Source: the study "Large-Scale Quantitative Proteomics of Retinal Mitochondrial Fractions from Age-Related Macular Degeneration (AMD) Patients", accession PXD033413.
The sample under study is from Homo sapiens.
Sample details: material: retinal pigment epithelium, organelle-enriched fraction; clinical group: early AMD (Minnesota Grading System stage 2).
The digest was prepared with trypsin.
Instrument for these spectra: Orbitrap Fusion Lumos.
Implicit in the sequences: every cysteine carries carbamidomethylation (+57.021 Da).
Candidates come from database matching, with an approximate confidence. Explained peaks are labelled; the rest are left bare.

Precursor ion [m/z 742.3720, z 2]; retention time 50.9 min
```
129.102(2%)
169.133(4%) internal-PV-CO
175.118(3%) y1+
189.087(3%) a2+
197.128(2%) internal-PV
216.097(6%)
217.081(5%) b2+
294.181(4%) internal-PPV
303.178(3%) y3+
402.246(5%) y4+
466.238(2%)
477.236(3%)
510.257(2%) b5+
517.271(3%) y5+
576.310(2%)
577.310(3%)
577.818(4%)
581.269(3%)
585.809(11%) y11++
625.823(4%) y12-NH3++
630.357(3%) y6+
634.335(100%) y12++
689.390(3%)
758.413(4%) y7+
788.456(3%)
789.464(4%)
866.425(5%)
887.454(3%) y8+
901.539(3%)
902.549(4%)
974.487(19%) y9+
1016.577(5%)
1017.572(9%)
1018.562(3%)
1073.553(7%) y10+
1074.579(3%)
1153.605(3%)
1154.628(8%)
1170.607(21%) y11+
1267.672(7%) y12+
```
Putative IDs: {"SEPPVSEQLDVAGR": "almost certain"}
Precursor mass error: -1.3 ppm | Matched intensity: 73% | Bond coverage: 11 of 13 | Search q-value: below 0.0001 | Protein: Phosphofurin acidic cluster sorting protein 1 (PACS1, Q6VY07) | Residues: 696-709 | Species: Homo sapiens | Observed mass: 1482.729 Da | Order not fixed by the main ion series: S1-E2, A12-G13
Likely interfering peptide: SQIHDIVLVGGSTR, 2+, precursor 741.41. Ions: b2+ 216.097, b4+ 466.238, y5+ 477.236, y6+ 576.310, b5+ 581.269, y7+ 689.390, y8+ 788.456, y9+ 901.539, y10+ 1016.577